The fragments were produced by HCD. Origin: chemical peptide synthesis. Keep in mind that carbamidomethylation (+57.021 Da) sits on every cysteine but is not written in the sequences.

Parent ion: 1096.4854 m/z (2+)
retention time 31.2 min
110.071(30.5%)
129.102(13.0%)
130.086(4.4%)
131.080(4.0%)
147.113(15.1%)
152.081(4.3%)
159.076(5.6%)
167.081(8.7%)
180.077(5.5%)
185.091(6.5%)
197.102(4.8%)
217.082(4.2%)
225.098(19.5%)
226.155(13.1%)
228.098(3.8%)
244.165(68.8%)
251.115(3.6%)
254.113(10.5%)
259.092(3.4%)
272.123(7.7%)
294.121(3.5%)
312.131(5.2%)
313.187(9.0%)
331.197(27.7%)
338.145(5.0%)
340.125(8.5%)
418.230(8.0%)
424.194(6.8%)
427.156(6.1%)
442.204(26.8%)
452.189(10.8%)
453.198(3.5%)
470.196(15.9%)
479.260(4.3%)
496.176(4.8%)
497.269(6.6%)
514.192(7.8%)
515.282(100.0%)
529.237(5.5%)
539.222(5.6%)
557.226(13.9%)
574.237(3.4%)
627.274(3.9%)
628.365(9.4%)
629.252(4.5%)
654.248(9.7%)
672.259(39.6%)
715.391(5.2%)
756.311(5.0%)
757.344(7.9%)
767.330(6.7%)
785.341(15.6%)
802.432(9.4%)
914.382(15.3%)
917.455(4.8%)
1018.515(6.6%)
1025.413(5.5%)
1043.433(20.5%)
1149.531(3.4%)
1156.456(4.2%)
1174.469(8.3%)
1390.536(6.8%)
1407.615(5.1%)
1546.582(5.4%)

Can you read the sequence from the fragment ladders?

A neutral mass of 2190.956 Da follows from the precursor at m/z 1096.4854 with charge 2+.

y fragments, read from the C-terminus, starting with one water and one proton (19.018):
y1 147.113: +128.095 = K
y2 244.165: +97.052 = P
y3 331.197: +87.032 = S
y4 418.230: +87.033 = S
y5 515.282: +97.052 = P
y6 628.365: +113.083 = L/I
y7 715.391: +87.026 = S
y8 802.432: +87.041 = S
y9 917.455: +115.023 = D
y10 1018.515: +101.060 = T
What is left from the last y ion to MH+: 1173.45 = a gap, not read here

b series, read from the N-terminus, starting from a proton (1.007):
b2 159.076: +158.069 = maybe A + S, or G + T; order not shown
b(n) 470.196: +311.120 = a gap, not read here
b(n) 557.226: +87.030 = S
b(n) 672.259: +115.033 = D
b(n) 785.341: +113.082 = L/I
b(n) 914.382: +129.041 = E
b(n) 1043.433: +129.051 = E
b(n) 1174.469: +131.036 = M
b(n) 1390.536: +216.067 = maybe D + T, or E + S; order not shown

Combined: <gap 158.069><gap 311.120>SDLEEMTDSSLPSSPK. These steps give only the mass of each gap. Mass does not tell L from I, so L stands for either.

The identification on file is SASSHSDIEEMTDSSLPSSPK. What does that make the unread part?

- SA: calculated 158.069, observed 158.069
- SSH: calculated 311.123, observed 311.120
Its calculated mass is 2190.959 Da, and the precursor gives 2190.956.

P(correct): 0.99
Labelled peaks:
y1	147.113
y2	244.165
y3	331.197
y4	418.230
y5	515.282
y6	628.365
y7	715.391
y8	802.432
y9	917.455
y10	1018.515
y11	1149.531
y13	1407.615
b2	159.076
b5	470.196
b6	557.226
b7	672.259
b8	785.341
b9	914.382
b10	1043.433
b11	1174.469
b13	1390.536
y1-H2O	129.102
y1-NH3	130.086
y2-H2O	226.155
y3-H2O	313.187
y5-H2O	497.269
b3-H2O	228.098
b5-H2O	452.189
b6-H2O	539.222
b7-H2O	654.248
b8-H2O	767.330
b10-H2O	1025.413
b11-H2O	1156.456
b12-H2O^2	629.252
b15-H2O	1546.582
a2	131.080
a5	442.204
a6	529.237
a8	757.344
int PS-H2O	167.081
int PS	185.091
int SH-CO	197.102
int TD	217.082
int SH	225.098
int PSS-H2O	254.113
int EE	259.092
int PSS	272.123
int SSH-H2O	294.121
int SSH	312.131
int HSD	340.125
int SHSD	427.156
imm(H)	110.071